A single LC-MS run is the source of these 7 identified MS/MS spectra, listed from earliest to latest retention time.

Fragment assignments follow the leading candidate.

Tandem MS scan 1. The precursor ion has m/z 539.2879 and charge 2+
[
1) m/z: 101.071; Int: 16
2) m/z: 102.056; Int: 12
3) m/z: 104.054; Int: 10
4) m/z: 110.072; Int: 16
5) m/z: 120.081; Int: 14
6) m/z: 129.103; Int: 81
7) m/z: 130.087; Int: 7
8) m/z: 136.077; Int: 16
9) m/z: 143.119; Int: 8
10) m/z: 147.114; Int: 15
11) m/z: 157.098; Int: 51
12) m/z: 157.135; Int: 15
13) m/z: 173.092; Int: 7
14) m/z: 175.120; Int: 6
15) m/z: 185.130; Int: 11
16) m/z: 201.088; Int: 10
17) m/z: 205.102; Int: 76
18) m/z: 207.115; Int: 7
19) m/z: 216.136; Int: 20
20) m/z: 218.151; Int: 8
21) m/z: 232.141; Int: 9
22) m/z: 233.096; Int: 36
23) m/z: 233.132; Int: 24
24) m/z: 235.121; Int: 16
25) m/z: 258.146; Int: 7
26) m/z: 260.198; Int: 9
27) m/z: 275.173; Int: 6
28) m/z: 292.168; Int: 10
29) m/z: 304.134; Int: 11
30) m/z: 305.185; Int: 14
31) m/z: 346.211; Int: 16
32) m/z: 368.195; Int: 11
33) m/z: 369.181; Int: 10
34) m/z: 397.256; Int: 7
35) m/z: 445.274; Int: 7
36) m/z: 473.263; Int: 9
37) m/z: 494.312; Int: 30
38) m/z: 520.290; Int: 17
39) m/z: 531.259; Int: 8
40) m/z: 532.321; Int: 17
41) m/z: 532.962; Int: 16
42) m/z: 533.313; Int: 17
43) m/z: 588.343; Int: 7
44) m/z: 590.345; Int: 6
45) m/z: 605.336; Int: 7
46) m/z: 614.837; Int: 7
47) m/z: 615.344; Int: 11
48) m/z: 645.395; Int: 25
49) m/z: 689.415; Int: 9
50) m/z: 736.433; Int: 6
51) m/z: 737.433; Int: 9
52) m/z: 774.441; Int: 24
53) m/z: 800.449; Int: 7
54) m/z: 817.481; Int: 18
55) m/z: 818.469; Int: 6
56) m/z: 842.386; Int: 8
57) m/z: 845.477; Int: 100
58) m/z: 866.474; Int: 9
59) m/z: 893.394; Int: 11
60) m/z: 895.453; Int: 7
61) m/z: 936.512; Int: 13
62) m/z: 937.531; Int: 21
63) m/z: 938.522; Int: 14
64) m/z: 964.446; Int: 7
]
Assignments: y1 +K at 147.11 | y2 +Q at 275.17 | y3 +A at 346.21 | y4 +V at 445.27 | y6 +LS at 645.40 | y7 +E at 774.44 | y8 +A at 845.48 | b2 +TM at 233.10 | b3 +A at 304.13 | y1-H2O at 129.10 | y1-NH3 at 130.09 | y2-NH3 at 258.15 | a2 at 205.10 | imm Q at 101.07 | imm E at 102.06 | imm M at 104.05
Top hit: TMAELSVAQK
Conf.: 99%

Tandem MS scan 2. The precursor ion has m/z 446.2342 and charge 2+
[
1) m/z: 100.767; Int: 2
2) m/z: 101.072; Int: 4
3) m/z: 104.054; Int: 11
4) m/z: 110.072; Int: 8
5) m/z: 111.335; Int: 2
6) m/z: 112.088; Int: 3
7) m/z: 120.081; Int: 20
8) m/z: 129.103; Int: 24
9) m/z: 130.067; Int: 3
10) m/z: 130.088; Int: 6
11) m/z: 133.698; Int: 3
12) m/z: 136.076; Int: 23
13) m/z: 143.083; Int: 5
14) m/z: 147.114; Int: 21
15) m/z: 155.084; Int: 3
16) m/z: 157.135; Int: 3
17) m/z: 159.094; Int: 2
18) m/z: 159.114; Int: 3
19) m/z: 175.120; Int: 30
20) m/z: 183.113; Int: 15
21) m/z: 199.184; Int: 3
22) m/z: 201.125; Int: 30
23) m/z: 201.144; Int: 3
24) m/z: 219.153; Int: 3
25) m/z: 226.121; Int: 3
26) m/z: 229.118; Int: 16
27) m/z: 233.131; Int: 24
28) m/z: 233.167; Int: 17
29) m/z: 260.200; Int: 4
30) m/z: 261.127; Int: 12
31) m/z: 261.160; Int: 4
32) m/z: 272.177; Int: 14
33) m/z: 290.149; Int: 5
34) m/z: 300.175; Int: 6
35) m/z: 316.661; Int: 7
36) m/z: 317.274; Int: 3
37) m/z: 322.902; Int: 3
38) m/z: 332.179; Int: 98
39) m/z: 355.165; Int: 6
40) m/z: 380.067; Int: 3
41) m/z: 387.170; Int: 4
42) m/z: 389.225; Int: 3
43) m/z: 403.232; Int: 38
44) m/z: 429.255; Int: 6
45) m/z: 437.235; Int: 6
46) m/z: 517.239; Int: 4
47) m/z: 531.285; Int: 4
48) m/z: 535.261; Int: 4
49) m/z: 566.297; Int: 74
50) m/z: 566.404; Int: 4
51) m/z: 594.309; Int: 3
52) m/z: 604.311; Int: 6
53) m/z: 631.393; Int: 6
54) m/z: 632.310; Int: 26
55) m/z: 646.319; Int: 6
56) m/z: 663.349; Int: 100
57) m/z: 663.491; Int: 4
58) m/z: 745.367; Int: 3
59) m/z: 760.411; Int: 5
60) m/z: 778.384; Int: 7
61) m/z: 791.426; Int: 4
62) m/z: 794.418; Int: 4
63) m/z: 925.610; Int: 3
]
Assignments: y1 +R at 175.12 | y2 +D at 290.15 | y3 +L at 403.23 | y4 +Y at 566.30 | y5 +P at 663.35 | y5++ at 332.18 | y6 +D at 778.38 | b2 +LD at 229.12 | y5-NH3 at 646.32 | a2 at 201.13 | int PY-CO at 233.13 | int PY at 261.13 | imm R-NH3 at 112.09 | imm Y at 136.08
Top hit: LDPYLDR
Conf.: 99%

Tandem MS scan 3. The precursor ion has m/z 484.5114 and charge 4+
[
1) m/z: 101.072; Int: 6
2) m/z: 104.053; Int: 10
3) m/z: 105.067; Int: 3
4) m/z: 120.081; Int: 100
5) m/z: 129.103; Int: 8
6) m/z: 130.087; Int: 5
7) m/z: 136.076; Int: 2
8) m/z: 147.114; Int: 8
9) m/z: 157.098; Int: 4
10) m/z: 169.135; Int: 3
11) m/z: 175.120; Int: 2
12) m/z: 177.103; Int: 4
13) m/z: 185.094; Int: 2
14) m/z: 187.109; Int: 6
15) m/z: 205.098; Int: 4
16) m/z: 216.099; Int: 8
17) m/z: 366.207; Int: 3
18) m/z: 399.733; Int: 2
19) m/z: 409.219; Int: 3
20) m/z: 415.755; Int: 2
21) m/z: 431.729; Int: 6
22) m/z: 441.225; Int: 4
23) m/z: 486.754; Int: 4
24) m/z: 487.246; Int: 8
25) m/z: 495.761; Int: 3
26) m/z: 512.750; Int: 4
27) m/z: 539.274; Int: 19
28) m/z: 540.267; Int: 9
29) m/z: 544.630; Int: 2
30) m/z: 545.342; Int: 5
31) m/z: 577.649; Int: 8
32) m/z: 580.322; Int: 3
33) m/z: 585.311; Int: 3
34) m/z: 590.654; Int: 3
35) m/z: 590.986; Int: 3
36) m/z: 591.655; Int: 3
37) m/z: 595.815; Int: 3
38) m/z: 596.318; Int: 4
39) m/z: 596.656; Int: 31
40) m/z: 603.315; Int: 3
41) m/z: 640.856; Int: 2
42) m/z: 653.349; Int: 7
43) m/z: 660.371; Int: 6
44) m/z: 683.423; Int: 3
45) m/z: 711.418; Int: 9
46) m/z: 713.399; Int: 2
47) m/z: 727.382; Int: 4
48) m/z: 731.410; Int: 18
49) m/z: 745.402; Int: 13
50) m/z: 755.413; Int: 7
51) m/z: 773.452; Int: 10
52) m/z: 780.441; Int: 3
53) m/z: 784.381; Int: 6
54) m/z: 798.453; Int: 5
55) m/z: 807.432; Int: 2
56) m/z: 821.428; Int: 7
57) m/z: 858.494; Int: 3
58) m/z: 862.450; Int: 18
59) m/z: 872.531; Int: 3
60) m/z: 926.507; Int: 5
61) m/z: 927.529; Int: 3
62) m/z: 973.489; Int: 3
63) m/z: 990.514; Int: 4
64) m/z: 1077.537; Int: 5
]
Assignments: y1 +K at 147.11 | y4 +RLE at 545.34 | y5 +D at 660.37 | y6 +A at 731.41 | y6++ at 366.21 | y7 +M at 862.45 | y7++ at 431.73 | y8 +Q at 990.51 | y8++ at 495.76 | y9 +S at 1077.54 | y9++ at 539.27 | y10++ +I at 595.82 | y14+++ at 544.63 | y15+++ +V at 577.65 | y16+++ +G at 596.66 | b2 +FG at 205.10 | b7 at 745.40 | b8 +I at 858.49 | y1-H2O at 129.10 | y1-NH3 at 130.09 | y6-H2O at 713.40 | y8-NH3 at 973.49 | y8-H2O++ at 486.75 | y8-NH3++ at 487.25 | y14-H2O++ at 807.43 | b15-H2O++ at 821.43 | a2 at 177.10 | int GV at 157.10 | int PS at 185.09 | int SQ at 216.10 | imm Q at 101.07 | imm M at 104.05 | imm F at 120.08 | y10++ isotope at 596.32
Top hit: FGVRPSTISQMADRLEK
Conf.: 99%

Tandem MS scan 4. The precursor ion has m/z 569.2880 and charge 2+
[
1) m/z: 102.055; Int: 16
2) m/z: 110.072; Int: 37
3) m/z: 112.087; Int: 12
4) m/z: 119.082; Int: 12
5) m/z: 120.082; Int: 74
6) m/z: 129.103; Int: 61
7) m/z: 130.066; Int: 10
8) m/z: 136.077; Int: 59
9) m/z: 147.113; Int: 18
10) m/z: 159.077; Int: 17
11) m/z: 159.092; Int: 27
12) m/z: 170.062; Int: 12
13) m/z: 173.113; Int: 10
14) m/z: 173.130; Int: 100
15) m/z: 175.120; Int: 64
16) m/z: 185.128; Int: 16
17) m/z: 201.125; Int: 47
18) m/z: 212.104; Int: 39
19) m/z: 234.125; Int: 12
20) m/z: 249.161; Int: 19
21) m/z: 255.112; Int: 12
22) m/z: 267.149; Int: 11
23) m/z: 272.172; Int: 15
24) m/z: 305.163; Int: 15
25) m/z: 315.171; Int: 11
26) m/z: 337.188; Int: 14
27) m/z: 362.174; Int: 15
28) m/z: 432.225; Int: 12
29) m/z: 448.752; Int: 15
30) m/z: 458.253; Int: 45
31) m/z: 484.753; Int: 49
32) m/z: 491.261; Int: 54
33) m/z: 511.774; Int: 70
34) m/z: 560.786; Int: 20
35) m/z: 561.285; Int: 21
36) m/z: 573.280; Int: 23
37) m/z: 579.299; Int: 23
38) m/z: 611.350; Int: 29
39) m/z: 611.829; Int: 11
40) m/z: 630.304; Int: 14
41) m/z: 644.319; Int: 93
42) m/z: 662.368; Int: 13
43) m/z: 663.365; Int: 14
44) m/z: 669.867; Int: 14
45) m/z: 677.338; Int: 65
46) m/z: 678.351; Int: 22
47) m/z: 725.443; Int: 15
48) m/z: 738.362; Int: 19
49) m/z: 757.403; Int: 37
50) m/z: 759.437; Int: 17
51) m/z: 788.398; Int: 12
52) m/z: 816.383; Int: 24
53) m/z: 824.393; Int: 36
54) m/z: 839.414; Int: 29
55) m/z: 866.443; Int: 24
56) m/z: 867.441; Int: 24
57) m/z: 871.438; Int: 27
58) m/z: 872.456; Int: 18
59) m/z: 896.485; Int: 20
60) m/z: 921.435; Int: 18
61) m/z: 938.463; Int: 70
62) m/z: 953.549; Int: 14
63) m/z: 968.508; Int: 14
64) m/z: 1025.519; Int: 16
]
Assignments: y1 +R at 175.12 | y4 +AWF at 579.30 | y7 +GMV at 866.44 | y8++ +R at 511.77 | b6 at 630.30 | b7 +W at 816.38 | y2-NH3 at 305.16 | b2-NH3 at 255.11 | imm R-NH3 at 112.09 | imm F at 120.08 | imm W at 159.09
Top hit: DRGMVAWFR
Conf.: 99%
Looks chimeric with: LGPNIADWPR (2+), giving y2 at 272.17 | y3 at 458.25 | y4 at 573.28 | y5 at 644.32 | y6 at 757.40 | b8 at 867.44 | y9 at 1025.52

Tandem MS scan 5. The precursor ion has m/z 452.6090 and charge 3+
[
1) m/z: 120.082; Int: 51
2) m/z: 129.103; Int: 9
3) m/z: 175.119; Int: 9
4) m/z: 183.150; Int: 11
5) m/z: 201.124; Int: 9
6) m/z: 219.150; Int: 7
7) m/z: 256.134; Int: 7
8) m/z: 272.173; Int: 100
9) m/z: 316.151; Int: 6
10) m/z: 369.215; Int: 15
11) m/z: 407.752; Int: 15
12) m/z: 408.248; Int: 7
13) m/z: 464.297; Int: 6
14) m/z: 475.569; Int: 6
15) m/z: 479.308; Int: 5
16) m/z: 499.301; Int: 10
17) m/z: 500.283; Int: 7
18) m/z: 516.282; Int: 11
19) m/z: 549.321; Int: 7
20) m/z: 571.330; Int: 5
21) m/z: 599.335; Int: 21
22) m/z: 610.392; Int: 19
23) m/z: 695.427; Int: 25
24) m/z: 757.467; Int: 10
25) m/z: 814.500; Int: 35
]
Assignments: y1 +R at 175.12 | y2 +P at 272.17 | y4 +ID at 500.28 | b6 at 610.39 | b7 +F at 757.47 | int LPSA at 369.22 | int PSALF at 516.28 | imm F at 120.08
Top hit: KLPSALFVIDPR
Conf.: 90%

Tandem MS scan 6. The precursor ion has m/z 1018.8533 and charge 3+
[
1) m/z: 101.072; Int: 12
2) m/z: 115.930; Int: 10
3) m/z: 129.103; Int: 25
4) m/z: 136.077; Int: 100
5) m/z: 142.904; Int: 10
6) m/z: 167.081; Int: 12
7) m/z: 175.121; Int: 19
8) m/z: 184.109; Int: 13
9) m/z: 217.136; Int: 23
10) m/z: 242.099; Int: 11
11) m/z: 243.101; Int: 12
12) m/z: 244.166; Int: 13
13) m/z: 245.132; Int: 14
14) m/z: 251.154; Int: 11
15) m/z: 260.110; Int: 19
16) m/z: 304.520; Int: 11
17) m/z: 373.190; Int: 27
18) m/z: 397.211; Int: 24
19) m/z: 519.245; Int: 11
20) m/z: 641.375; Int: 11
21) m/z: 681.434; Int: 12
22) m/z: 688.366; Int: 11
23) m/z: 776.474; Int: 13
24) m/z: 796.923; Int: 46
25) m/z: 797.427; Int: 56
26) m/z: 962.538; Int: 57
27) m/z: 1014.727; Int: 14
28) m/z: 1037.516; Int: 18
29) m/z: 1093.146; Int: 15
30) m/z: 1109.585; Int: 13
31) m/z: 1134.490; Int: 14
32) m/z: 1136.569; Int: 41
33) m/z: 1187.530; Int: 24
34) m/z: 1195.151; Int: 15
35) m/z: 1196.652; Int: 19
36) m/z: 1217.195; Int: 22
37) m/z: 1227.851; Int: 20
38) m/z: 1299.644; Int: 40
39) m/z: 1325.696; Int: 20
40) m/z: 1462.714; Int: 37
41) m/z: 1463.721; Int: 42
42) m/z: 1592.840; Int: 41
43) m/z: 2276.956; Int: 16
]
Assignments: y8 at 962.54 | y9 +F at 1109.59 | y10 +S at 1196.65 | y11 +E at 1325.70 | y14 +PGL at 1592.84 | y14++ at 796.92 | b10 at 1037.52 | b11 +V at 1136.57 | b12 +Y at 1299.64 | b13 +Y at 1462.71 | y1-H2O at 129.10 | int FP-CO at 217.14 | int FP at 245.13 | int FPQ at 373.19 | int PAVE at 397.21 | imm Q at 101.07 | imm Y at 136.08 | y14++ isotope at 797.43 | b13 isotope at 1463.72
Top hit: FLEGHPAVEGVYYPGLESFPQYDLAKK
Conf.: 90%

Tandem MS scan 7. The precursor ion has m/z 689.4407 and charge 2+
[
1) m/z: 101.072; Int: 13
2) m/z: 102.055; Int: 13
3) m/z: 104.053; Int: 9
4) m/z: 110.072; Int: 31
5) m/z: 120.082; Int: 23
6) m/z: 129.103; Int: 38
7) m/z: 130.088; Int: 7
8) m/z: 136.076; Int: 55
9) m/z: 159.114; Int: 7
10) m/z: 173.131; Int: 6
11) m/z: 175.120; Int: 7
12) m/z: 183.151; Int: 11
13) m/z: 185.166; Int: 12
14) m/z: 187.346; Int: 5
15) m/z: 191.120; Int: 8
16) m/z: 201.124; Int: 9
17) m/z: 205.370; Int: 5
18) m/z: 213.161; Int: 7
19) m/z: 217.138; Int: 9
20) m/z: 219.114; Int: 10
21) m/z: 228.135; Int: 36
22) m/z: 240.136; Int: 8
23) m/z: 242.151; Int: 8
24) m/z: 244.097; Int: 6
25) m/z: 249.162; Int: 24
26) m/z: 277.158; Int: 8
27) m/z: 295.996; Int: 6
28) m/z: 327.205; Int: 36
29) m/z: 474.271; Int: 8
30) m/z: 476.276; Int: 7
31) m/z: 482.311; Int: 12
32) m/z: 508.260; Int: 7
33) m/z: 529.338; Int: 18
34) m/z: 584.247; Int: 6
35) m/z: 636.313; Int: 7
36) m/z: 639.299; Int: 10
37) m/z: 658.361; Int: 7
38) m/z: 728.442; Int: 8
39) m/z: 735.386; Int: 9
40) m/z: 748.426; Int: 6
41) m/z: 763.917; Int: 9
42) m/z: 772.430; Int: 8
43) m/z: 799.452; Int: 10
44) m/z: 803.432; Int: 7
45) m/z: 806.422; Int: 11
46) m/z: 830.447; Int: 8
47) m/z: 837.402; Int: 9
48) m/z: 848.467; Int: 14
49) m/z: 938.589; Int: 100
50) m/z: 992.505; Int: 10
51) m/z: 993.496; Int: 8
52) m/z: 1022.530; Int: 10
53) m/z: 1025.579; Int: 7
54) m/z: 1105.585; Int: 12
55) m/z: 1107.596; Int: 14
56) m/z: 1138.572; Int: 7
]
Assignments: y1 +R at 175.12 | y4 +PPL at 482.31 | y6 +FV at 728.44 | y8 +PL at 938.59 | b2 +LN at 228.14 | b3 +V at 327.21 | imm F at 120.08
Top hit: LNVIPLFVPPLR
Conf.: 99%

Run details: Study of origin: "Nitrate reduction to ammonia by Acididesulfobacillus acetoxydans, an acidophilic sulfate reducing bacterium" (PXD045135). This one is from Acididesulfobacillus acetoxydans. Acididesulfobacillus acetoxydans, an acidophilic sulfate reducer, was grown with nitrate or sulfate as electron acceptor to find enzymes of dissimilatory nitrate reduction to ammonium. Comparative proteomics of four biological replicates per condition was performed. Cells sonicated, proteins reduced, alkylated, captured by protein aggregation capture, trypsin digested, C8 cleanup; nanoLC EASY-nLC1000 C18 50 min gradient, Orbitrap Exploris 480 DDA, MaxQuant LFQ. Sample conditions: strain: DSM 29876; material: cells; medium: anoxic basal medium with glycerol and yeast extract; time: mid-exponential phase; treatment: nitrate as electron acceptor (20 mM nitrate). Digestion protease: trypsin. The instrument was Orbitrap Exploris 480, and the fragmentation method was HCD.